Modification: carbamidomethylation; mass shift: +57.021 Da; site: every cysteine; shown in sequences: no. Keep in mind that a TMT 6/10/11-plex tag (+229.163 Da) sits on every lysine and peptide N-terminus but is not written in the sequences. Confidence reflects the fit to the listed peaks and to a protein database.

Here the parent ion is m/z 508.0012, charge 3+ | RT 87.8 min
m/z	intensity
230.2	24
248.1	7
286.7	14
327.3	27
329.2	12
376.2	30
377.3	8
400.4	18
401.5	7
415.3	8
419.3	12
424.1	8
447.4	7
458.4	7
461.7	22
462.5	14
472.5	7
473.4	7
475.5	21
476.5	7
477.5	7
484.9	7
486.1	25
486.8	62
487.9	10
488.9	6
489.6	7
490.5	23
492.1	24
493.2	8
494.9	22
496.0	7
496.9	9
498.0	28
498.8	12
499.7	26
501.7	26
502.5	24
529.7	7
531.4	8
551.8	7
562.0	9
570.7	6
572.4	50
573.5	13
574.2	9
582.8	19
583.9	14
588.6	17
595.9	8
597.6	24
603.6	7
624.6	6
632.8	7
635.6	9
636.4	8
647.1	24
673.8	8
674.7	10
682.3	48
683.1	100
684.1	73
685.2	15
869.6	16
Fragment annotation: 376.2 y1 +K, 475.5 y2 +V, 572.4 y3 +P, 286.7 y3++, 869.6 y6 +PSI, 562.0 y8++ +PR, 597.6 y9++ +A, 329.2 b1 +V, 400.4 b2 +A, 327.3 b4++ +PR, 419.3 b6++ +PS, 574.2 b9++ +IPV, 458.4 y2-NH3, 377.3 y1 13C, 401.5 b2 13C, 476.5 y2 13C, 573.5 y3 13C
Interpretation: VAPRPSIPVK
Certainty: very high
Modifications: only the fixed ones
Elemental formula: C65[13C]8H126N16[15N]2O16
Theoretical neutral mass: 1520.9808 Da
Precursor mass error: +0.6 ppm
Explained intensity: 25%
Cleavages seen: 7 of 9
From protein: Histone-lysine N-methyltransferase 2A (KMT2A, Q03164)
Observed mass: 1520.982 Da
Residues the ladder does not order: P3-R4, P5-S6

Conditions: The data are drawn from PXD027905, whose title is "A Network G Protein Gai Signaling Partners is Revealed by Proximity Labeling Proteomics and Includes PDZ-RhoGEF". Derived from Homo sapiens. The digest was prepared with trypsin. Mass spectrometer: Orbitrap Fusion. Fragmentation method: CID. The fragment scans are low resolution (about ±0.5 m/z).